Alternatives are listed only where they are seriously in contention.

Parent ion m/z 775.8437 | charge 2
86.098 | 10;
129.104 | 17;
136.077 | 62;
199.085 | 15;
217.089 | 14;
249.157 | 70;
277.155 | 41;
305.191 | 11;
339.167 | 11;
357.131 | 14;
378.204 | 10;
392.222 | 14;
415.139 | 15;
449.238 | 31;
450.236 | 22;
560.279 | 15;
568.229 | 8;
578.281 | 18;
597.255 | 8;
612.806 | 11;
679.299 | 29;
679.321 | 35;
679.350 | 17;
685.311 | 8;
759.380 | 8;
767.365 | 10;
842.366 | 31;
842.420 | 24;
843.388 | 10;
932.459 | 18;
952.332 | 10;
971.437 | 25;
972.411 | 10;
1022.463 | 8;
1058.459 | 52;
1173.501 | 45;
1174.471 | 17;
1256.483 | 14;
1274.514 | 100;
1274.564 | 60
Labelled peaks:
ion	m/z
imm L/I	86.10
y1-H2O	129.10
imm Y	136.08
a2	249.16
b2	277.16
b3	378.20
y4	392.22
y5	449.24
y6	578.28
y7	679.32
y13-H2O(2+)	685.31
y9	971.44
y10	1058.46
y11	1173.50
Putative peptide: YLTDSEYTEGSTGK [very high, 99%]
Modifications: none
Explained intensity: 46%
Cleavages seen: 8 of 13
Protein's organism: Homo sapiens
Observed mass: 1549.673 Da
Stretches of unproven order: Y1-L2, E6-Y7, S11-K14

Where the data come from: This sample is of Homo sapiens origin. The proteins were cleaved with trypsin. The mass spectrometer was TripleTOF 5600.